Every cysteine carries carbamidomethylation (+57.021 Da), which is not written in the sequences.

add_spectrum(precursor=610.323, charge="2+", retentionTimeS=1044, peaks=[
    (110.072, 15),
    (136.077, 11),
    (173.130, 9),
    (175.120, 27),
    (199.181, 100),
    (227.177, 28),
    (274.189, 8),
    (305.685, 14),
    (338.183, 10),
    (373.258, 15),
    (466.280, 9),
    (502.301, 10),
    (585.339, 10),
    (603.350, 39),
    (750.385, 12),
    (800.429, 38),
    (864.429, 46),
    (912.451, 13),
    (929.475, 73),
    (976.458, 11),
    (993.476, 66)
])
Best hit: LLENM[Oxidation]TEVVR 99%
Modified residues: oxidation on M5 | Matched intensity: 84% | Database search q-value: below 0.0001 | Protein match: Pyridoxal-dependent decarboxylase domain-containing protein 1 (Pdxdc1, Q99K01)
Annotated peaks: 175.12 y1, 199.18 a2, 227.18 b2, 274.19 y2, 373.26 y3, 502.30 y4, 585.34 y5-H2O, 603.35 y5, 750.39 y6, 800.43 y7-CH4SO, 864.43 y7, 929.48 y8-CH4SO, 993.48 y8

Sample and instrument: Species sampled: Mus musculus. Sample details: strain: NIH3T3; material: cell lysate; extract: biotinylated 20(S)-hydroxycholesterol probe pulldown. Proteins were proteolysed with trypsin. The fragmentation method was HCD.